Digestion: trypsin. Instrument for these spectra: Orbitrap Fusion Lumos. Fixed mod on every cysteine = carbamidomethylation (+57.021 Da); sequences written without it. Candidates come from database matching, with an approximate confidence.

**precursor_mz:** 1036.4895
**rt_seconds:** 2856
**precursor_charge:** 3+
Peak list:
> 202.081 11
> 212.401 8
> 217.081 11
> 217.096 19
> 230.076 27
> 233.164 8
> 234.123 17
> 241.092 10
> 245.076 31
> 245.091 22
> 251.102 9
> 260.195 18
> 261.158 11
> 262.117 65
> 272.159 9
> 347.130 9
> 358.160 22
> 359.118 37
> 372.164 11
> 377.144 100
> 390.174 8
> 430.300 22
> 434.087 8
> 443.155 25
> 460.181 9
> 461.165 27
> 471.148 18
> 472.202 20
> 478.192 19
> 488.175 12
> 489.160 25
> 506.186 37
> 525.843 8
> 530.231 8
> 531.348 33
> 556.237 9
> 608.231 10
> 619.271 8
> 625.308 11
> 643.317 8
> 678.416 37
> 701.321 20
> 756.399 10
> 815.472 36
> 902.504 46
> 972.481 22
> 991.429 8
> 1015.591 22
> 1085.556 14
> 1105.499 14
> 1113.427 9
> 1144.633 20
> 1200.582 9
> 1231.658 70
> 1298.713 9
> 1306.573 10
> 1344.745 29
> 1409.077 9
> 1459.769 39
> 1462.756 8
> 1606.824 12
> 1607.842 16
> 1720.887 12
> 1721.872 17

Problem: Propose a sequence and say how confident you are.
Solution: FNDEIFAGNSYENFDISEISHFTGLLK, probability 0.99

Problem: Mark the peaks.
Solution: y2 (260.20) | y4 (430.30) | y5 (531.35) | y6 (678.42) | y7 (815.47) | y8 (902.50) | y9 (1015.59) | y10 (1144.63) | y11 (1231.66) | y12 (1344.75) | y13 (1459.77) | y14 (1606.82) | y15 (1720.89) | b2 (262.12) | b3 (377.14) | b4 (506.19) | b5 (619.27) | b2-NH3 (245.09) | b4-H2O (488.18) | b4-NH3 (489.16) | a2 (234.12) | a4 (478.19) | NS internal (202.08) | SE internal (217.08) | ND internal (230.08) | IF-CO internal (233.16) | DE internal (245.08) | SY internal (251.10) | IF internal (261.16) | TGL internal (272.16) | DEI internal (358.16) | NDE internal (359.12) | SHF internal (372.16) | FAGN internal (390.17) | NDEI internal (472.20)